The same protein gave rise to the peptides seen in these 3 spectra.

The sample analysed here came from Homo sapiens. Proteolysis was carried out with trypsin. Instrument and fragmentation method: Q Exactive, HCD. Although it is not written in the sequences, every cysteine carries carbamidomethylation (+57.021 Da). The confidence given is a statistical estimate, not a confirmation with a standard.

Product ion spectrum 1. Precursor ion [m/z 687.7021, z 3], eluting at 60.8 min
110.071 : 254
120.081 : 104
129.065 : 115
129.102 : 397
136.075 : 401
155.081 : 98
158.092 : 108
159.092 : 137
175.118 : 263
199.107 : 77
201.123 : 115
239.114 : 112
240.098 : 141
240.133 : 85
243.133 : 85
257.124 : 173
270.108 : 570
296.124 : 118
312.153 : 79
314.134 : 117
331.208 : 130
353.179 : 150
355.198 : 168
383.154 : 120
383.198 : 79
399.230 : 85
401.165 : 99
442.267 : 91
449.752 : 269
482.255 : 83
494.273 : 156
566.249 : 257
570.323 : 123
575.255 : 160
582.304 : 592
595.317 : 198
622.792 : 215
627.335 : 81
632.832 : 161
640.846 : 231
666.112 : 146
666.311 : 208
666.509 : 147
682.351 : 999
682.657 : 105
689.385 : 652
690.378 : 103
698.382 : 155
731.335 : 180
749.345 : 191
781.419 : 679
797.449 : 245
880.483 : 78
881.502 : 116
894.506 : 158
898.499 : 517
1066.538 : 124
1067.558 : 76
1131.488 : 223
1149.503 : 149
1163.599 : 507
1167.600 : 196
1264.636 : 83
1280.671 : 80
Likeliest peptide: KELAQQVTPGDIVSTYGVR
Posterior probability: 99%
Close rivals: none
Peak labels:
110.071 : 254 [none]
120.081 : 104 [none]
129.065 : 115 [none]
129.102 : 397 [none]
136.075 : 401 [immonium Y]
155.081 : 98 [int. PG]
158.092 : 108 [y1-NH3]
159.092 : 137 [none]
175.118 : 263 [y1]
199.107 : 77 [int. TP]
201.123 : 115 [int. VT]
239.114 : 112 [none]
240.098 : 141 [none]
240.133 : 85 [b2-H2O]
243.133 : 85 [int. EL]
257.124 : 173 [int. QQ]
270.108 : 570 [int. PGD]
296.124 : 118 [none]
312.153 : 79 [none]
314.134 : 117 [none]
331.208 : 130 [y3]
353.179 : 150 [none]
355.198 : 168 [int. VTPG]
383.154 : 120 [none]
383.198 : 79 [none]
399.230 : 85 [b7^2]
401.165 : 99 [none]
442.267 : 91 [b4]
449.752 : 269 [b8^2]
482.255 : 83 [none]
494.273 : 156 [y4]
566.249 : 257 [none]
570.323 : 123 [b5]
575.255 : 160 [none]
582.304 : 592 [y11^2]
595.317 : 198 [y5]
622.792 : 215 [none]
627.335 : 81 [none]
632.832 : 161 [y12^2]
640.846 : 231 [b12^2]
666.112 : 146 [none]
666.311 : 208 [none]
666.509 : 147 [none]
682.351 : 999 [y6]
682.657 : 105 [none]
689.385 : 652 [none]
690.378 : 103 [b13^2]
698.382 : 155 [b6]
731.335 : 180 [none]
749.345 : 191 [none]
781.419 : 679 [y7]
797.449 : 245 [b7]
880.483 : 78 [b8-H2O]
881.502 : 116 [none]
894.506 : 158 [y8]
898.499 : 517 [b8]
1066.538 : 124 [y10]
1067.558 : 76 [none]
1131.488 : 223 [none]
1149.503 : 149 [none]
1163.599 : 507 [y11]
1167.600 : 196 [b11]
1264.636 : 83 [y12]
1280.671 : 80 [b12]

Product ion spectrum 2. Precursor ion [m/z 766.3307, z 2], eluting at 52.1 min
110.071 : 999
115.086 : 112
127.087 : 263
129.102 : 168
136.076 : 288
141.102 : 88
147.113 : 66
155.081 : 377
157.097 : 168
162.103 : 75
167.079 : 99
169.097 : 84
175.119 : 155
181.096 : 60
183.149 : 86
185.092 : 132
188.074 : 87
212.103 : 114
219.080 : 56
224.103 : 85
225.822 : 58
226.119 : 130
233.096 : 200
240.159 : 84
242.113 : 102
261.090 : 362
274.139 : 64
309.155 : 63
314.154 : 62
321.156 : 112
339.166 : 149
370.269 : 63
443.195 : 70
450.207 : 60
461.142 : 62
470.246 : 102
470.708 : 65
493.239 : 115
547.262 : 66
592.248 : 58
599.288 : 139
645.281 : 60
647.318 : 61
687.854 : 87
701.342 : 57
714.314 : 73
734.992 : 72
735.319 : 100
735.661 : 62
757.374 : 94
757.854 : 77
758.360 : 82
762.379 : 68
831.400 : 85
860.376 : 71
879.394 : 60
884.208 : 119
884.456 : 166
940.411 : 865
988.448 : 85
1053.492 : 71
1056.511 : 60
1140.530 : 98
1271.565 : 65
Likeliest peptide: MEMSLPEDEGHTR
Posterior probability: 99%
Close rivals: none
Peak labels:
110.071 : 999 [immonium H]
115.086 : 112 [none]
127.087 : 263 [none]
129.102 : 168 [none]
136.076 : 288 [none]
141.102 : 88 [none]
147.113 : 66 [none]
155.081 : 377 [none]
157.097 : 168 [none]
162.103 : 75 [none]
167.079 : 99 [none]
169.097 : 84 [none]
175.119 : 155 [y1]
181.096 : 60 [none]
183.149 : 86 [none]
185.092 : 132 [none]
188.074 : 87 [none]
212.103 : 114 [none]
219.080 : 56 [none]
224.103 : 85 [none]
225.822 : 58 [none]
226.119 : 130 [none]
233.096 : 200 [a2]
240.159 : 84 [none]
242.113 : 102 [none]
261.090 : 362 [b2]
274.139 : 64 [none]
309.155 : 63 [none]
314.154 : 62 [none]
321.156 : 112 [none]
339.166 : 149 [none]
370.269 : 63 [none]
443.195 : 70 [none]
450.207 : 60 [none]
461.142 : 62 [none]
470.246 : 102 [y4]
470.708 : 65 [y8^2]
493.239 : 115 [none]
547.262 : 66 [none]
592.248 : 58 [b5]
599.288 : 139 [y5]
645.281 : 60 [none]
647.318 : 61 [none]
687.854 : 87 [none]
701.342 : 57 [none]
714.314 : 73 [y6]
734.992 : 72 [none]
735.319 : 100 [none]
735.661 : 62 [none]
757.374 : 94 [none]
757.854 : 77 [none]
758.360 : 82 [none]
762.379 : 68 [none]
831.400 : 85 [none]
860.376 : 71 [none]
879.394 : 60 [none]
884.208 : 119 [none]
884.456 : 166 [none]
940.411 : 865 [y8]
988.448 : 85 [none]
1053.492 : 71 [y9]
1056.511 : 60 [none]
1140.530 : 98 [y10]
1271.565 : 65 [y11]

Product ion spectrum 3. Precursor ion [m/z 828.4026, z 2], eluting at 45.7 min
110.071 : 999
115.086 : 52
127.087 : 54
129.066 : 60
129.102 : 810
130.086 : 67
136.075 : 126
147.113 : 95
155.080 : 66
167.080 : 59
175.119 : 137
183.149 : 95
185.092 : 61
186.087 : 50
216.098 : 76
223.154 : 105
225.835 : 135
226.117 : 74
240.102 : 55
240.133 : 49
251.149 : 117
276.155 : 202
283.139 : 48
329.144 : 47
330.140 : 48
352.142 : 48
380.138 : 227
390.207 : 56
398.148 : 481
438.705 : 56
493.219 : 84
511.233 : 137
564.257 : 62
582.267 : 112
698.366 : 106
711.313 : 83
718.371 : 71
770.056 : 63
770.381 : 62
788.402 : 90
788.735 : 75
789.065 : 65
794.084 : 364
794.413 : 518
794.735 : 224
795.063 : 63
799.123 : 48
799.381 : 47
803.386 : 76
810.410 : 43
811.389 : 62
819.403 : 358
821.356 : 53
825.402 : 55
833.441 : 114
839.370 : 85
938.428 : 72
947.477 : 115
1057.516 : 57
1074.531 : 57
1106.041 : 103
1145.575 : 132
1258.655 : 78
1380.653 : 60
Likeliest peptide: EMHLAEQVTNNLKE
Posterior probability: 99%
Close rivals: none
Peak labels:
110.071 : 999 [immonium H]
115.086 : 52 [none]
127.087 : 54 [none]
129.066 : 60 [none]
129.102 : 810 [none]
130.086 : 67 [none]
136.075 : 126 [none]
147.113 : 95 [none]
155.080 : 66 [none]
167.080 : 59 [none]
175.119 : 137 [none]
183.149 : 95 [none]
185.092 : 61 [none]
186.087 : 50 [none]
216.098 : 76 [int. TN]
223.154 : 105 [int. HL-CO]
225.835 : 135 [none]
226.117 : 74 [none]
240.102 : 55 [none]
240.133 : 49 [none]
251.149 : 117 [int. HL]
276.155 : 202 [y2]
283.139 : 48 [none]
329.144 : 47 [int. AEQ]
330.140 : 48 [int. TNN]
352.142 : 48 [none]
380.138 : 227 [b3-H2O]
390.207 : 56 [none]
398.148 : 481 [b3]
438.705 : 56 [none]
493.219 : 84 [b4-H2O]
511.233 : 137 [b4]
564.257 : 62 [b5-H2O]
582.267 : 112 [b5]
698.366 : 106 [y12^2]
711.313 : 83 [b6]
718.371 : 71 [y6]
770.056 : 63 [none]
770.381 : 62 [none]
788.402 : 90 [none]
788.735 : 75 [none]
789.065 : 65 [none]
794.084 : 364 [none]
794.413 : 518 [none]
794.735 : 224 [none]
795.063 : 63 [none]
799.123 : 48 [none]
799.381 : 47 [none]
803.386 : 76 [none]
810.410 : 43 [none]
811.389 : 62 [none]
819.403 : 358 [parent-H2O^2]
821.356 : 53 [b7-H2O]
825.402 : 55 [none]
833.441 : 114 [none]
839.370 : 85 [b7]
938.428 : 72 [b8]
947.477 : 115 [none]
1057.516 : 57 [y9-NH3]
1074.531 : 57 [y9]
1106.041 : 103 [none]
1145.575 : 132 [y10]
1258.655 : 78 [y11]
1380.653 : 60 [b12]

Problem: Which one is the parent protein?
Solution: Bromodomain-containing protein 7 (BRD7, Q9NPI1).

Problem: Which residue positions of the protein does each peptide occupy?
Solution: MEMSLPEDEGHTR (479-491), EMHLAEQVTNNLKE (582-595), KELAQQVTPGDIVSTYGVR (594-612).

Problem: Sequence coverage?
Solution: 44 of the 651 residues, or 7%.